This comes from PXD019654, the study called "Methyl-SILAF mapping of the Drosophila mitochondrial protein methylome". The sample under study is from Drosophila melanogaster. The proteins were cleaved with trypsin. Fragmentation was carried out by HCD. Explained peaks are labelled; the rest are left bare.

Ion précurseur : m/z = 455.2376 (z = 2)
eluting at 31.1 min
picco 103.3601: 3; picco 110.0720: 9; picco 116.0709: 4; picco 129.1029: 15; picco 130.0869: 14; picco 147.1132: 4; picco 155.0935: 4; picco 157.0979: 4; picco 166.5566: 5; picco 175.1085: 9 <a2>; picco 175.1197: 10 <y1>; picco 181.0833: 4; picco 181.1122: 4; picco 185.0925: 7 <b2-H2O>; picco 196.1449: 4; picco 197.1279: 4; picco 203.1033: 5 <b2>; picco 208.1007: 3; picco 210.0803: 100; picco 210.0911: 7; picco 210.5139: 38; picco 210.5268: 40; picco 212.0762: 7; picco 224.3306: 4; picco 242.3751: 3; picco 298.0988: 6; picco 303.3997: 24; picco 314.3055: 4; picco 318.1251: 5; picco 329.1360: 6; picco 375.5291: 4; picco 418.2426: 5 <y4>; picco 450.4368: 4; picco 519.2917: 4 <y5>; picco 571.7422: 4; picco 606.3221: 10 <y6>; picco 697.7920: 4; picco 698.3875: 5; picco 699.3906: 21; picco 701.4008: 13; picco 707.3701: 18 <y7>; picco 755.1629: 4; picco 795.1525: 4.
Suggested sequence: TTTSTTAAR (90%)
Share of listed intensity explained: 15%; Backbone bonds with an ion: 5 of 8; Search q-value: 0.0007; From protein: Protein transport protein Sec61 subunit beta (Sec61beta, Q7JZN0); Location: 39-47; Organism: Drosophila melanogaster; Observed mass: 908.461 Da